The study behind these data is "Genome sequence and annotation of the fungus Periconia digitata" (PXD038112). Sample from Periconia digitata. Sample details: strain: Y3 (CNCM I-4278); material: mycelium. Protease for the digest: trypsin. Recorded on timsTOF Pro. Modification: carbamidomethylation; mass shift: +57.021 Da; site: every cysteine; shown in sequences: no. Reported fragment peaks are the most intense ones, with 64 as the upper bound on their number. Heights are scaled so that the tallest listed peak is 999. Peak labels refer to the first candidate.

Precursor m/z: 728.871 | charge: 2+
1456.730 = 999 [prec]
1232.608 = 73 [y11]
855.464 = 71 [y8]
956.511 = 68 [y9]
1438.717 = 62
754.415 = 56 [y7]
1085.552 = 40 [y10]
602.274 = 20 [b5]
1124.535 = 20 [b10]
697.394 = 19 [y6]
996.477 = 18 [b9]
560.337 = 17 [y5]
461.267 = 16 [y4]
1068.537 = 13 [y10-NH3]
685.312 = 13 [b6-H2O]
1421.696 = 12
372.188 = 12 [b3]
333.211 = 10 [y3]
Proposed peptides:
  [Gln->pyro-Glu]-QIFETTGHVQSVK	high
Formula: C65H101N17O21; Monoisotopic mass: 1455.7358 Da; Explained intensity: 95%; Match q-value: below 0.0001; Species: Periconia digitata; Measured neutral mass: 1455.727 Da; Residues whose order the peaks leave open: Q1-I2, S11-K13